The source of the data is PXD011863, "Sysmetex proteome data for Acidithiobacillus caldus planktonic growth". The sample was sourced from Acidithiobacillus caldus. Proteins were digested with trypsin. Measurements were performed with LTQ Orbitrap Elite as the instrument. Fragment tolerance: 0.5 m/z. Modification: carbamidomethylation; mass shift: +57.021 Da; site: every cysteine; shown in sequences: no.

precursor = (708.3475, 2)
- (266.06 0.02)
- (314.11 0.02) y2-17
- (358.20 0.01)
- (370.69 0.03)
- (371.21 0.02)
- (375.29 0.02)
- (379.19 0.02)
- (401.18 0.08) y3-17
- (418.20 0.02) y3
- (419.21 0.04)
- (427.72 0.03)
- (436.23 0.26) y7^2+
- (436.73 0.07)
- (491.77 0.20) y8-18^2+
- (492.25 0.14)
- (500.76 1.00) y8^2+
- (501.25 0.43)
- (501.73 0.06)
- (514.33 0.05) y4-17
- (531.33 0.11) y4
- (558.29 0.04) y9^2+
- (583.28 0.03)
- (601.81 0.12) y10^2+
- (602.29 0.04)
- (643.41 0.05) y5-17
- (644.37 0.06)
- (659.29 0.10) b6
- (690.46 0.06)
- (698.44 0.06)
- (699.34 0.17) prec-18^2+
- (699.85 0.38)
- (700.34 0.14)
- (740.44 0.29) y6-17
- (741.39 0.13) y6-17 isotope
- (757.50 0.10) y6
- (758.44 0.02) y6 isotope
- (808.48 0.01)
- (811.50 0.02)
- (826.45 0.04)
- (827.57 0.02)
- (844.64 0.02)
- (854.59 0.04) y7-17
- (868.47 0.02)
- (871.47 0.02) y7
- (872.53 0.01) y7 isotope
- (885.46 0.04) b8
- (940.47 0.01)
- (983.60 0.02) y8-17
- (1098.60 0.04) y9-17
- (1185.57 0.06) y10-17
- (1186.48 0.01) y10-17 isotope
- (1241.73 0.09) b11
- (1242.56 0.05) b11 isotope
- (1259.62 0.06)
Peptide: VNSDENPELSRR, secure, 99%
Mods: none | Explained intensity: 63% | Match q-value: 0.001 | Neutral mass: 1414.680 Da | Order not shown by the fragments: V1-N2, P7-E8, S10-R11